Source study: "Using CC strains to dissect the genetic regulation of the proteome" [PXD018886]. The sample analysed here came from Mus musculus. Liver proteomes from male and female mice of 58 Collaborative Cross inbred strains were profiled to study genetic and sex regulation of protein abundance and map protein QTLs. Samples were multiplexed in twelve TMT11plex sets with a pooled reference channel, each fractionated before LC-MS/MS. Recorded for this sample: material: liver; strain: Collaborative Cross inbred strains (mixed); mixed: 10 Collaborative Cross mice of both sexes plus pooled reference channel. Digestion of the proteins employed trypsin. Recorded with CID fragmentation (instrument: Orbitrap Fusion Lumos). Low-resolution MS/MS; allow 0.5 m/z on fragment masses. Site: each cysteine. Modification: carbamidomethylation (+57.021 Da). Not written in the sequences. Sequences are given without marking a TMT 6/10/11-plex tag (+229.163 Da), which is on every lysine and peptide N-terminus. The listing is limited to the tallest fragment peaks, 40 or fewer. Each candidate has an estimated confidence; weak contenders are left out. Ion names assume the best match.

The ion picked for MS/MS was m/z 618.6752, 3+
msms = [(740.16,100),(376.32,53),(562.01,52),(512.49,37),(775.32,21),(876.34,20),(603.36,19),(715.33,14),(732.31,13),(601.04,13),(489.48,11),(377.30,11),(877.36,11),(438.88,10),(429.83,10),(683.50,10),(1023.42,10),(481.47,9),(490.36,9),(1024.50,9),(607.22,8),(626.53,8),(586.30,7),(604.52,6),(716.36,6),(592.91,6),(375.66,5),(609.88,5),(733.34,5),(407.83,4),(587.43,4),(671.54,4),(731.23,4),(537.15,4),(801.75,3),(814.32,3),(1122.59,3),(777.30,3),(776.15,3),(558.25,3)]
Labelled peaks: 376.32 is y1, 489.48 is y2, 603.36 is y3, 732.31 is y4, 777.30 is b5, 876.34 is b6, 438.88 is b6^2, 1023.42 is b7, 512.49 is b7^2, 1122.59 is b8, 562.01 is b8^2, 626.53 is b9^2, 683.50 is b10^2, 740.16 is b11^2, 586.30 is y3-NH3, 715.33 is y4-NH3, 775.32 is y11-H2O^2, 429.83 is b6-H2O^2, 377.30 is y1 iso1, 604.52 is y3 iso1, 716.36 is y4-NH3 iso1, 733.34 is y4 iso1, 877.36 is b6 iso1
Suggested sequence: GEMETVFVENLK, very strong
Modifications: only the fixed ones
Molecular formula: C77[13C]8H138N16[15N]2O25S
Precursor error: +1.5 ppm
Matched intensity: 82%
Bond coverage: 7 of 11
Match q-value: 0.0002
Protein match: Putative hydroxypyruvate isomerase (Hyi, Q8R1F5)
Measured neutral mass: 1853.004 Da